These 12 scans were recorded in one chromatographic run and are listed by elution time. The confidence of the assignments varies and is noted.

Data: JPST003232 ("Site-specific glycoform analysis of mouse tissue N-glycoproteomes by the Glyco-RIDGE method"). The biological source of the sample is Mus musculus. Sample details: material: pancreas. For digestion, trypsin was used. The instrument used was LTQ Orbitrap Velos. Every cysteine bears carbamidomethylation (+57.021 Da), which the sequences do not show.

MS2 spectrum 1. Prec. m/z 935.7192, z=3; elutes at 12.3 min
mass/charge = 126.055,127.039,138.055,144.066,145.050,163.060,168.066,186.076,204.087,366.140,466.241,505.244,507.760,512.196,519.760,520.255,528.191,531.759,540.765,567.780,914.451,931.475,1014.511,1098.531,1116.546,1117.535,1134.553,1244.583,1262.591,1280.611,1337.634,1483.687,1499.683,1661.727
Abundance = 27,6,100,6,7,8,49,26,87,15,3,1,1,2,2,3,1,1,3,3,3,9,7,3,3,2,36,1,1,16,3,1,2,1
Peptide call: none found

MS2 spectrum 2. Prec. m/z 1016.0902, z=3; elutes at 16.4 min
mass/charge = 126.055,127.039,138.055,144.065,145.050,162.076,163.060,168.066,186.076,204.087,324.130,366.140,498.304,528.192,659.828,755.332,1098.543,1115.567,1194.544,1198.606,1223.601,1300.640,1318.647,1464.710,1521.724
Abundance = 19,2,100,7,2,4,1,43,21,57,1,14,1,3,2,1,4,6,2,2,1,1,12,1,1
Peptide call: STEVSN[+1930.6923]HTLK (0.90)
Chemical formula: C120H200N18O72
Theoretical neutral mass: 3045.2542 Da
Error: -1.8 ppm
Source protein: Angiotensin-converting enzyme (Ace, P09470)
Residues the ladder does not order: S1-N6, T8-K10
Matched peaks:
138.055  HexNAc fragment oxonium
144.065  HexNAc fragment oxonium
168.066  HexNAc-2H2O oxonium
186.076  HexNAc-H2O oxonium
204.087  HexNAc oxonium
366.140  HexHexNAc oxonium
498.304  y4
528.192  Hex2HexNAc oxonium
659.828  Y1^2
755.332  b7
1115.567  Y0
1318.647  Y1
1464.710  Y1+Fuc
1521.724  Y2

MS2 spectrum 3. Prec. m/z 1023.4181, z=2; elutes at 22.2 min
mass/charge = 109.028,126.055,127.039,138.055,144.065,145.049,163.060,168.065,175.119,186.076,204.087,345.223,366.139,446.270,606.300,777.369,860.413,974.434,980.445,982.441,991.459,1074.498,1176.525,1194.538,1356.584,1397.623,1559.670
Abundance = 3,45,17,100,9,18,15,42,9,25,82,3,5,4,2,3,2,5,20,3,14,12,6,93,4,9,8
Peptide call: VDGN[+1054.3700]CTGLR (0.90)
Chemical formula: C78H132N16O45S
Theoretical neutral mass: 2044.8253 Da
Error: -1.8 ppm
Residues the ladder does not order: V1-D2, G3-N4, G7-L8
Matched peaks:
138.055  HexNAc fragment oxonium
144.065  HexNAc fragment oxonium
168.065  HexNAc-2H2O oxonium
175.119  y1
186.076  HexNAc-H2O oxonium
204.087  HexNAc oxonium
345.223  y3
366.139  HexHexNAc oxonium
446.270  y4
606.300  y5
777.369  y7
991.459  Y0
1194.538  Y1
1397.623  Y2
1559.670  Y3

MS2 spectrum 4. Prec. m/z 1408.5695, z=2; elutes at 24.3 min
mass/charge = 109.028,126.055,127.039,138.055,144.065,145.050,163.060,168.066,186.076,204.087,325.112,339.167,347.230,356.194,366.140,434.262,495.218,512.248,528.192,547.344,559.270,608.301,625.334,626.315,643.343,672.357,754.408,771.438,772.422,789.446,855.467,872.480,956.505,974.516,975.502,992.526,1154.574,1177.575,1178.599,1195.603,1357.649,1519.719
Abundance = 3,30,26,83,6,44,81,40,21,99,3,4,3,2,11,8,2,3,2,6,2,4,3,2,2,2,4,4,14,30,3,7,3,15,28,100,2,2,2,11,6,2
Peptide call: QN[+2026.6870]LSSIK (0.90)
Chemical formula: C109H186N12O72
Theoretical neutral mass: 2815.1262 Da
Error: -0.6 ppm
Source protein: Carboxypeptidase B (Cpb1, B2RS76)
Residues the ladder does not order: Q1-N2, S5-I6
Matched peaks:
138.055  HexNAc fragment oxonium
144.065  HexNAc fragment oxonium
168.066  HexNAc-2H2O oxonium
186.076  HexNAc-H2O oxonium
204.087  HexNAc oxonium
339.167  b3-NH3
347.230  y3
356.194  b3
366.140  HexHexNAc oxonium
434.262  y4
512.248  b5-H2O
528.192  Hex2HexNAc oxonium
547.344  y5
625.334  b6-H2O
626.315  b6-NH3
643.343  b6
789.446  Y0
992.526  Y1
1195.603  Y2
1519.719  Y4

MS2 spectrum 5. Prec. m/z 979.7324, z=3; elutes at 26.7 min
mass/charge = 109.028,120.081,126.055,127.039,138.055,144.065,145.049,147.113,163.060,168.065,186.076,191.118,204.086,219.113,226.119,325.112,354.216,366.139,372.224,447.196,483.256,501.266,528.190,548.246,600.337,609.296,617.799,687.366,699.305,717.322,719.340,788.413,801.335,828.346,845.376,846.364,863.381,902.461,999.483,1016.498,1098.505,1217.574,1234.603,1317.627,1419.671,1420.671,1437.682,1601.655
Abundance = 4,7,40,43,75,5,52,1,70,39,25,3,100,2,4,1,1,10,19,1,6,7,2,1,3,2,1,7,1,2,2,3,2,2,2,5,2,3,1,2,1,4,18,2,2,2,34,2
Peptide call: FANNTSVEPQK + an N-glycan of composition HexNAc2Hex8 (+1702.581 Da) (site open) (0.90)
Matched peaks:
120.081  immonium F
138.055  HexNAc fragment oxonium
144.065  HexNAc fragment oxonium
147.113  y1
168.065  HexNAc-2H2O oxonium
186.076  HexNAc-H2O oxonium
191.118  a2
204.086  HexNAc oxonium
219.113  b2
226.119  internal-PQ
366.139  HexHexNAc oxonium
372.224  y3
447.196  b4
483.256  y4-H2O
501.266  y4
528.190  Hex2HexNAc oxonium
548.246  b5
600.337  y5
687.366  y6
717.322  b7-NH3
719.340  Y1^2
788.413  y7
845.376  b8-H2O
846.364  b8-NH3
863.381  b8
902.461  y8
1016.498  y9
1234.603  Y0
1437.682  Y1

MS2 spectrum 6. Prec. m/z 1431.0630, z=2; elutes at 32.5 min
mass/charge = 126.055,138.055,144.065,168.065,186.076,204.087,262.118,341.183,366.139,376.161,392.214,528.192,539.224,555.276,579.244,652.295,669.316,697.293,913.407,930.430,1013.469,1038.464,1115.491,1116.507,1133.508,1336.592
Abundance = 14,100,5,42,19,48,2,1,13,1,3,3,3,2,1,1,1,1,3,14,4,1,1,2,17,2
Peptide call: NFNYSASK, glycosylated (about 1931 Da of glycan, composition uncertain) (0.90)
Matched peaks:
138.055  HexNAc fragment oxonium
144.065  HexNAc fragment oxonium
168.065  HexNAc-2H2O oxonium
186.076  HexNAc-H2O oxonium
204.087  HexNAc oxonium
262.118  b2
366.139  HexHexNAc oxonium
376.161  b3
392.214  y4
528.192  Hex2HexNAc oxonium
539.224  b4
555.276  y5
652.295  y6-NH3
669.316  y6
697.293  b6
930.430  Y0
1133.508  Y1
1336.592  Y2

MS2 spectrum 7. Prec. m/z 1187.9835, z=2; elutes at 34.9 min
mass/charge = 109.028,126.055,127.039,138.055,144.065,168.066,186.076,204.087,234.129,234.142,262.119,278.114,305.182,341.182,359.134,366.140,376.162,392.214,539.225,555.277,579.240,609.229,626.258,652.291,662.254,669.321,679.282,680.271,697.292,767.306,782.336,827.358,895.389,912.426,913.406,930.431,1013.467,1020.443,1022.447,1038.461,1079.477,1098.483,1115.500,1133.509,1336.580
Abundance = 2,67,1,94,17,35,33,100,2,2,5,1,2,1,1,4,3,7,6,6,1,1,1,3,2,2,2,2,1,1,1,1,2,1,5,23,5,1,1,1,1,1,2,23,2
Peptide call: NFNYSASK with an N-glycan of about 1445 Da, composition not settled (0.90)
Matched peaks:
138.055  HexNAc fragment oxonium
144.065  HexNAc fragment oxonium
168.066  HexNAc-2H2O oxonium
186.076  HexNAc-H2O oxonium
204.087  HexNAc oxonium
234.142  y2
262.119  b2
278.114  internal-NY
305.182  y3
359.134  b3-NH3
366.140  HexHexNAc oxonium
376.162  b3
392.214  y4
539.225  b4
555.277  y5
609.229  b5-NH3
626.258  b5
652.291  y6-NH3
669.321  y6
679.282  b6-H2O
680.271  b6-NH3
697.292  b6
767.306  b7-NH3
930.431  Y0
1133.509  Y1
1336.580  Y2

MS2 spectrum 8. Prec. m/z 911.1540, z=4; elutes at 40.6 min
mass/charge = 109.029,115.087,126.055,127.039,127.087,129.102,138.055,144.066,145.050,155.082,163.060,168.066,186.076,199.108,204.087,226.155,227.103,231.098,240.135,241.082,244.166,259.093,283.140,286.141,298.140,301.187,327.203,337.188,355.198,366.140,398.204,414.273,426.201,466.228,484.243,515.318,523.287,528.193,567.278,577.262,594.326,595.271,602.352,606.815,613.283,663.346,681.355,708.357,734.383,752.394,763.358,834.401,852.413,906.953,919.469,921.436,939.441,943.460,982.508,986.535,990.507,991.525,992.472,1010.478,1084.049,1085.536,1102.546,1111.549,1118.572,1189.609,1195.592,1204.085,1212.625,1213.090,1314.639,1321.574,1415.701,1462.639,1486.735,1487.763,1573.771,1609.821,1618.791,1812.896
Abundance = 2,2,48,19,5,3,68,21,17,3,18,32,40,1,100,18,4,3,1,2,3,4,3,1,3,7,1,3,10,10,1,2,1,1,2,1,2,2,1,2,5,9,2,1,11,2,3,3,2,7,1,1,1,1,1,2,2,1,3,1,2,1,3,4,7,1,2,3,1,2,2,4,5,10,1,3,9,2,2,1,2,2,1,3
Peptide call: EEPKEPAASAPEAQAN[+1419.5022]STLGPK (0.90)
Chemical formula: C148H241N29O76
Theoretical neutral mass: 3640.5885 Da
Error: -0.4 ppm
Source protein: Protein disulfide-isomerase A2 (Pdia2, D3Z6P0)
Residues the ladder does not order: P3-K4, P6-A8, P11-E12, A13-N16, P21-K22
Matched peaks:
127.087  internal-GP-CO
129.102  y1-H2O
138.055  HexNAc fragment oxonium
144.066  HexNAc fragment oxonium
155.082  internal-GP
168.066  HexNAc-2H2O oxonium
186.076  HexNAc-H2O oxonium
199.108  internal-EP-CO
204.087  HexNAc oxonium
226.155  y2-H2O
227.103  internal-EP
231.098  a2
240.135  internal-PAA
241.082  b2-H2O
244.166  y2
259.093  b2
298.140  b5-H2O^2
301.187  y3
337.188  internal-EPK-H2O
355.198  internal-EPK
366.140  HexHexNAc oxonium
398.204  internal-PAASA
414.273  y4
426.201  internal-PEAQ
466.228  b4-H2O
484.243  b4
515.318  y5
523.287  internal-PKEPA
528.193  Hex2HexNAc oxonium
594.326  internal-PKEPAA
595.271  b5-H2O
602.352  y6
606.815  y12^2
613.283  b5
763.358  b7-H2O
834.401  b8-H2O
852.413  b8
921.436  b9-H2O
939.441  b9
982.508  y20^2
986.535  y10
992.472  b10-H2O
1010.478  b10
1111.549  Y0^2
1195.592  y12-NH3
1212.625  y12
1213.090  Y1^2
1314.639  Y2^2
1609.821  y17

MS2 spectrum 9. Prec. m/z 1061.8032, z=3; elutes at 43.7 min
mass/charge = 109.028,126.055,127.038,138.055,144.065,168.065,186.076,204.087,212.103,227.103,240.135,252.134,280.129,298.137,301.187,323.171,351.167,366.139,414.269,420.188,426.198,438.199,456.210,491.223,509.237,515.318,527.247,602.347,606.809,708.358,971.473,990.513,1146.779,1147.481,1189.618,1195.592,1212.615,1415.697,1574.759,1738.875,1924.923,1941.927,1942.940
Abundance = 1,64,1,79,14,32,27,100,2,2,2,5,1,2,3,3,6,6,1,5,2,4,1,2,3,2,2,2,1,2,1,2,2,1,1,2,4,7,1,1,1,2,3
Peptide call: EPAASAPEAQANSTLGPK, glycosylated (about 1445 Da of glycan, composition uncertain) (0.90)
Matched peaks:
138.055  HexNAc fragment oxonium
144.065  HexNAc fragment oxonium
168.065  HexNAc-2H2O oxonium
186.076  HexNAc-H2O oxonium
204.087  HexNAc oxonium
227.103  b2
240.135  internal-PAA
280.129  b3-H2O
298.137  b3
301.187  y3
351.167  b4-H2O
366.139  HexHexNAc oxonium
414.269  y4
426.198  internal-PEAQ
438.199  b5-H2O
456.210  b5
509.237  b6-H2O
515.318  y5
527.247  b6
602.347  y6
606.809  y12^2
971.473  Y1^2
1195.592  y12-NH3
1212.615  y12
1574.759  b17-H2O
1738.875  Y0
1941.927  Y1
1942.940  Y1 iso1

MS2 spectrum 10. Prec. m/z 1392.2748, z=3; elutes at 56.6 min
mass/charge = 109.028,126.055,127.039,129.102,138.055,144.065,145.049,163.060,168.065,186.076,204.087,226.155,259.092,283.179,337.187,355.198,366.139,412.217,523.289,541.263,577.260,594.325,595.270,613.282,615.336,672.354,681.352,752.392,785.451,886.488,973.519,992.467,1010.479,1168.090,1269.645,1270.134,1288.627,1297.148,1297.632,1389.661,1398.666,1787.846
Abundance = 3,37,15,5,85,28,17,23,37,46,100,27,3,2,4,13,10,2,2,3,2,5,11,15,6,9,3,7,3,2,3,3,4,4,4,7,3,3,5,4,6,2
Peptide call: none found

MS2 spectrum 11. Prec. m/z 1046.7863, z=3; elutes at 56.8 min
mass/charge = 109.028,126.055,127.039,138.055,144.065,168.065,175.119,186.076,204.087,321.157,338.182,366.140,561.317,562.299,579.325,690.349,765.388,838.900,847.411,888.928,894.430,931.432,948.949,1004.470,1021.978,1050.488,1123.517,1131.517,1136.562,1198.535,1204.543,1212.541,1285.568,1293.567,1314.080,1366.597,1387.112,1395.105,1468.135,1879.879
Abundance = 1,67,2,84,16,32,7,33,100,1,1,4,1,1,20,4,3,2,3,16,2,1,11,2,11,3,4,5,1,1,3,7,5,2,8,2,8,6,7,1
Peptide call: AN[+1444.5339]ESRLEEADQLYR (0.90)
Chemical formula: C126H204N26O66
Theoretical neutral mass: 3137.3406 Da
Error: -1.1 ppm
Source protein: Protein O-mannosyl-transferase TMTC3 (Tmtc3, Q8BRH0)
Residues the ladder does not order: A1-E3, S4-R5, L6-E7, A9-D10, Q11-L12
Matched peaks:
138.055  HexNAc fragment oxonium
144.065  HexNAc fragment oxonium
168.065  HexNAc-2H2O oxonium
175.119  y1
186.076  HexNAc-H2O oxonium
204.087  HexNAc oxonium
321.157  y2-NH3
338.182  y2
366.140  HexHexNAc oxonium
561.317  y4-H2O
562.299  y4-NH3
579.325  y4
690.349  y11^2
765.388  y6
847.411  Y0^2
894.430  y7
948.949  Y1^2
1021.978  Y1+Fuc^2
1050.488  Y2^2
1123.517  Y2+Fuc^2
1131.517  Y3^2
1136.562  y9
1212.541  Y4^2
1293.567  Y5^2

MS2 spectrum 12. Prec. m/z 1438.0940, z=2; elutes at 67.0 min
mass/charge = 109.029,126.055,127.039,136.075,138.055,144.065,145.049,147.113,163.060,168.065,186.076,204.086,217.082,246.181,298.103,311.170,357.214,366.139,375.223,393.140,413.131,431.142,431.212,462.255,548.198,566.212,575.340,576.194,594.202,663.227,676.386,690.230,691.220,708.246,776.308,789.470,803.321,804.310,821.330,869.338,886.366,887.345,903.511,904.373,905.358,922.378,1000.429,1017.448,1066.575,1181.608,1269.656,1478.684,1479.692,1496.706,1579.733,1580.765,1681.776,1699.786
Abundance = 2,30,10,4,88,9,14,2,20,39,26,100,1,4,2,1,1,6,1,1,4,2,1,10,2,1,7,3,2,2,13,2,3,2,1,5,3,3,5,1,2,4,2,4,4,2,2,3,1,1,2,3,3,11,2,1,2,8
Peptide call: EADDYN[+1378.4757]LTISEVK (0.90)
Chemical formula: C116H187N17O66
Theoretical neutral mass: 2874.1799 Da
Error: -2.2 ppm
Source protein: Mucin-1 (Muc1, Q02496)
Residues the ladder does not order: E1-D3
Matched peaks:
136.075  immonium Y
138.055  HexNAc fragment oxonium
144.065  HexNAc fragment oxonium
147.113  y1
168.065  HexNAc-2H2O oxonium
186.076  HexNAc-H2O oxonium
204.086  HexNAc oxonium
217.082  internal-SE
246.181  y2
298.103  b3-H2O
357.214  y3-H2O
366.139  HexHexNAc oxonium
375.223  y3
393.140  internal-DYN
413.131  b4-H2O
431.142  b4
431.212  internal-TISE
462.255  y4
566.212  a5
575.340  y5
576.194  b5-H2O
594.202  b5
676.386  y6
690.230  b6-H2O
691.220  b6-NH3
708.246  b6
789.470  y7
803.321  b7-H2O
804.310  b7-NH3
821.330  b7
903.511  y8
904.373  b8-H2O
905.358  b8-NH3
922.378  b8
1017.448  b9-H2O
1066.575  y9
1181.608  y10
1496.706  Y0
1699.786  Y1